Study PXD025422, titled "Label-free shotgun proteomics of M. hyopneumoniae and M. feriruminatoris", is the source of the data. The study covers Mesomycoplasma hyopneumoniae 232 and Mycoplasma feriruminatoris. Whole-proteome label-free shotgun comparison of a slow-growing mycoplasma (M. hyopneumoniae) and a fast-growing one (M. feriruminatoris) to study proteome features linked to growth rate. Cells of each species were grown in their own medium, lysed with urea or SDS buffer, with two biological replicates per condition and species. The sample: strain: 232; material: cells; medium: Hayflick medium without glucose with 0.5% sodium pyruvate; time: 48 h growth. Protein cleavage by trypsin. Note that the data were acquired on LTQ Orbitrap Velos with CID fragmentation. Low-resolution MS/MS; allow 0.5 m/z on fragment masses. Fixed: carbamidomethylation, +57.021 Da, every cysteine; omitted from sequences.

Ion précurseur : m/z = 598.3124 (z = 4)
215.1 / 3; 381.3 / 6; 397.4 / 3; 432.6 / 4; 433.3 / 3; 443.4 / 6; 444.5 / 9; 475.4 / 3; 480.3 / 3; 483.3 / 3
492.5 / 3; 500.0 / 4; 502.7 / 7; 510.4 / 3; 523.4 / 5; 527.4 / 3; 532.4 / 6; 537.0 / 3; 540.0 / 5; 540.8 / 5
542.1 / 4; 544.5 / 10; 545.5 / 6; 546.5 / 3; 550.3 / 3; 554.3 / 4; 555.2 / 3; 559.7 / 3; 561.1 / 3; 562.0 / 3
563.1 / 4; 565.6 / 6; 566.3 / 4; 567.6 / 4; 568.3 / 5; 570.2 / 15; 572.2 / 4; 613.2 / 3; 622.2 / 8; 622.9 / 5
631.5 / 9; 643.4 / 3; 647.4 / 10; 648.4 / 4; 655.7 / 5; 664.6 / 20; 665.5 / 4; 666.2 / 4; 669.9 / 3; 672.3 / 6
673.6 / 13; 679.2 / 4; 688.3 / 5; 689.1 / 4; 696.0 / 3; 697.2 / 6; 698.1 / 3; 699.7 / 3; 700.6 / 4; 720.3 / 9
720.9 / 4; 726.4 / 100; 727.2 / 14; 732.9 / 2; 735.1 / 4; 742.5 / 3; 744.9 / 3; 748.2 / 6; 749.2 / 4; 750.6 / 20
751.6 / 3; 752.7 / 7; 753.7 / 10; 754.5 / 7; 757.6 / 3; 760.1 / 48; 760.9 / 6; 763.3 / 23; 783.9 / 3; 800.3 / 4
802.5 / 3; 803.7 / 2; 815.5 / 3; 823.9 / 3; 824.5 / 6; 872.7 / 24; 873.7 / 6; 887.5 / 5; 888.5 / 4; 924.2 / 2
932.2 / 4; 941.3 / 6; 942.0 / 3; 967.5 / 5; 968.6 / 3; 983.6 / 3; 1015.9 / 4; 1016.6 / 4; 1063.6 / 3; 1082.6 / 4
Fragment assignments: 726.4 (y19(3+) or b7-18); 760.1 (y20(3+)); 872.7 (y15(2+)); 664.6 (y11(2+)); 750.6 (y13(2+)); 673.6 (y17(3+)); 544.5 (y4); 647.4 (b6); 444.5 (y7(2+)); 631.5 (b12(2+)); 720.3 (y19-18(3+)); 622.2 (b12-18(2+) or y16-17(3+)); 672.3 (y5); 887.5 (y7); 648.4 (b6 iso1); 1016.6 (y8); 215.1 (b2); 397.4 (y3); 1063.6 (b10)
Assignment: LTSAHHPFTAPTLESQQFLHK
Probability correct: 99%
Runners-up: none in contention
Mods: none | Explained intensity: 46% | Bonds covered: 12 of 20 | From protein: Aspartate--tRNA ligase (aspS, Q601R4) | Location: 426-446 | Protein's organism: Mesomycoplasma hyopneumoniae | Observed mass: 2389.220 Da | Residues whose order the peaks leave open: S3-A4, P7-F8, T9-A10, P11-T12, S15-Q16, L19-K21